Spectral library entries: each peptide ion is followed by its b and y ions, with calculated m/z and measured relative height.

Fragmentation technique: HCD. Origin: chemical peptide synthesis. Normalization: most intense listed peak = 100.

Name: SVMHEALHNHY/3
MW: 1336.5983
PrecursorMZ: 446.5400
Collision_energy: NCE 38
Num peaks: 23
182.081 34 y1+
187.108 56 b2+
285.625 17 y4++
292.628 2 b5++
319.140 100 y2+
328.147 2 b6++
342.167 2 y5++
377.685 1 y6++
433.183 55 y3+
442.206 3 y7++
453.219 2 b8++
455.207 15 b4+
510.240 2 b9++
510.736 39 y8++
570.242 38 y4+
576.256 6 y9++
584.250 22 b5+
655.287 20 b6+
683.326 14 y5+
754.363 27 y6+
768.371 9 b7+
883.406 30 y7+
1020.465 7 y8+

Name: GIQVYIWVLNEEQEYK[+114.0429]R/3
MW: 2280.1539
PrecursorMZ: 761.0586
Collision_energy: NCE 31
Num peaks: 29
171.113 37 b2+
175.119 20 y1+
299.171 100 b3+
398.240 24 b4+
417.257 13 y2+
419.214 2 y5++
548.257 3 y7++
561.303 11 b5+
580.320 23 y3+
605.278 10 y8++
661.820 22 y9++
674.387 5 b6+
709.363 22 y4+
711.355 14 y10++
804.394 36 y11++
837.421 28 y5+
860.466 3 b7+
860.936 10 y12++
942.468 11 y13++
959.535 2 b8+
966.464 28 y6+
992.002 5 y14++
1056.031 3 y15++
1095.506 21 y7+
1209.549 46 y8+
1322.634 49 y9+
1421.702 17 y10+
1607.781 11 y11+
1720.865 2 y12+

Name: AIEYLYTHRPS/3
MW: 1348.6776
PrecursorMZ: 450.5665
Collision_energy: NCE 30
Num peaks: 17
106.050 5 y1+
185.128 30 b2+
203.103 37 y2+
248.635 8 y4++
299.159 13 y5++
314.171 4 b3+
359.204 24 y3+
380.690 33 y6++
437.233 35 y7++
496.263 47 y4+
518.764 33 y8++
583.285 45 y9++
597.310 81 y5+
639.828 5 y10++
760.374 100 y6+
873.458 40 y7+
1036.521 5 y8+

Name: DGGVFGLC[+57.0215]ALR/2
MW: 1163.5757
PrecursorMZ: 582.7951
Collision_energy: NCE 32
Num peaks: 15
173.056 11 b2+
175.119 9 y1+
230.077 77 b3+
288.203 3 y2+
316.681 1 y5++
329.146 21 b4+
359.240 5 y3+
418.726 8 y7++
476.214 1 b5+
519.271 19 y4+
632.355 10 y5+
689.376 63 y6+
836.445 100 y7+
935.513 3 y8+
992.535 1 y9+